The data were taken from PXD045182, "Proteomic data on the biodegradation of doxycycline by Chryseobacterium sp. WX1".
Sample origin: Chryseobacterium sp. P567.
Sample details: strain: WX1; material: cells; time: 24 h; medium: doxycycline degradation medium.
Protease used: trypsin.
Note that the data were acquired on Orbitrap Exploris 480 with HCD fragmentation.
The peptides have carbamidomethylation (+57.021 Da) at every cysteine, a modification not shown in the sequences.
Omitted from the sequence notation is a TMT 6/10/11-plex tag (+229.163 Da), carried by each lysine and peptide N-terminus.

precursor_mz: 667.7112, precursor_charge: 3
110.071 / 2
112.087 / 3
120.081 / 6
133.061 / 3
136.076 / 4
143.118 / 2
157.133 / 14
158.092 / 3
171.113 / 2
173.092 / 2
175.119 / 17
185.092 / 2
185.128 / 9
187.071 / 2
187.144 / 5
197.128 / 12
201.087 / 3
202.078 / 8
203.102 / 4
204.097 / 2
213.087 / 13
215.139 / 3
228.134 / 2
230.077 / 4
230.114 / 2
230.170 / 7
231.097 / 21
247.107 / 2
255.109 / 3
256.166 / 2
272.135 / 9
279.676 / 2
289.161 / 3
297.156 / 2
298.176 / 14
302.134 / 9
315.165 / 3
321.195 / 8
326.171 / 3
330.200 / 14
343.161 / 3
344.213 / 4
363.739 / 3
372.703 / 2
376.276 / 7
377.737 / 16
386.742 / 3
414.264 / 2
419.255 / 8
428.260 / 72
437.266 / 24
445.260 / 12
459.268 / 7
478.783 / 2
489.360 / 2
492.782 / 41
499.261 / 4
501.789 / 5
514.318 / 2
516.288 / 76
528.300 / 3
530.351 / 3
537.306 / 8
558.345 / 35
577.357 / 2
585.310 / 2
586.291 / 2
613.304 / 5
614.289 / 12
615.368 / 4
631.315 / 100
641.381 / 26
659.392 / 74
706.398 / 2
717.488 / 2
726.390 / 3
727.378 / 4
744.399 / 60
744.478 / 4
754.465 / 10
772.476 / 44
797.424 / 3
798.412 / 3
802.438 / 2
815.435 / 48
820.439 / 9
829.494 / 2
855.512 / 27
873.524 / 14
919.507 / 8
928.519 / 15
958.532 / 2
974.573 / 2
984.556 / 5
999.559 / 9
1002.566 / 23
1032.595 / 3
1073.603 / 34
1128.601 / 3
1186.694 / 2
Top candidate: NTLTITEALAIN[+0.9840]GGLNR (0.99)
Formula: C83[13C]4H150N23[15N]O29; Matched intensity: 71%; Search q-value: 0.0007; Residues whose order the peaks leave open: G14-L15
Annotated peaks: 112.09 imm R-17, 143.12 internal GL-28, 157.13 internal AL-28, 158.09 y1-17, 171.11 internal GL, 173.09 internal EA-28, 175.12 y1, 185.13 internal AL, 187.14 internal TL-28, 197.13 internal TL-18, 201.09 internal EA, 203.10 internal TE-28, 213.09 internal TE-18, 215.14 internal TL, 228.13 internal LN, 230.08 internal N[+0.9840]GG, 230.17 cleaved tag, 231.10 internal TE, 256.17 internal ALA, 272.14 y2-17, 289.16 y2, 302.13 internal TEA, 343.16 internal IN[+0.9840]GG, 344.21 b1, 372.70 y7(2+), 445.26 b2, 459.27 y4, 499.26 y5-17, 516.29 y5, 530.35 a3, 558.35 b3, 614.29 y6-17, 631.32 y6, 641.38 b4-18, 659.39 b4, 727.38 y7-17, 744.40 y7, 744.48 a5, 754.47 b5-18, 772.48 b5, 798.41 y8-17, 815.44 y8, 855.51 b6-18, 873.52 b6, 928.52 y9, 974.57 a7, 984.56 b7-18, 999.56 y10, 1002.57 b7, 1073.60 b8, 1128.60 y11, 1186.69 b9